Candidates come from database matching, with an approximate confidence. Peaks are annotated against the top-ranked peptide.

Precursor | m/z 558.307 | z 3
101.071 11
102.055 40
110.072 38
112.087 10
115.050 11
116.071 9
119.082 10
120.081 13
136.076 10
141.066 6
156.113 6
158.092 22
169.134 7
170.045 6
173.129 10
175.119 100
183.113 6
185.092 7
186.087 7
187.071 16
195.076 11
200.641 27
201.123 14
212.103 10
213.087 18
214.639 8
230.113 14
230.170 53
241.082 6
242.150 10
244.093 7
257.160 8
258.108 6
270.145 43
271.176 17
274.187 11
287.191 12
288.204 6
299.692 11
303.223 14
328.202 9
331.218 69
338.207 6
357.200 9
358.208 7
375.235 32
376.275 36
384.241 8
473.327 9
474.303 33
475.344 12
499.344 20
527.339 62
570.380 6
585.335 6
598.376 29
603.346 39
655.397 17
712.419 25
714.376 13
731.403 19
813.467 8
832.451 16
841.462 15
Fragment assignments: 175.119 y1 +R; 274.187 y2 +V; 375.235 y3 +T; 474.303 y4 +V; 603.346 y5 +E; 731.403 y6 +Q; 832.451 y7 +T; 331.218 b1 +[TMT6plex]-T; 527.339 b3 +PV; 598.376 b4 +A; 655.397 b5 +G; 712.419 b6 +G; 841.462 b7 +E; 158.092 y1-NH3; 257.160 y2-NH3; 358.208 y3-NH3; 585.335 y5-H2O; 714.376 y6-NH3; 357.200 y6-H2O^2; 303.223 a1; 499.344 a3; 570.380 a4; 813.467 a7; 115.050 int. GG; 173.129 int. VT-CO; 183.113 int. VT-H2O; 186.087 int. AGG; 187.071 int. GE; 201.123 int. VT; 212.103 int. TQ-H2O; 230.113 int. TQ; 244.093 int. GGE; 258.108 int. QE; 101.071 Q immonium; 102.055 E immonium; 112.087 R-NH3 immonium; 230.170 intact tag
Sequences that fit:
1. [TMT6plex]-TPVAGGETQEVTVR, probability 0.99
Modified residues: a TMT 6/10/11-plex tag on the N-terminus; Calculated monoisotopic mass: 1671.8995 Da; Bonds covered: 12 of 13; From protein: Collagen alpha-1(XII) chain (COL12A1, Q99715); Neutral mass: 1671.899 Da; Peptide ends: one end was not made by the enzyme

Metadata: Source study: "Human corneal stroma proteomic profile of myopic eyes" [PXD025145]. Source organism: Homo sapiens. Conditions of this sample: run type: fraction series; material: corneal stroma tissue (surgical lenticule); clinical group: myopia; tmt channels: low myopia (3 pools) and high myopia (3 pools); fraction: fraction 2. Digestion protease: trypsin. Peptides were fragmented with HCD and the spectra were recorded on Q Exactive.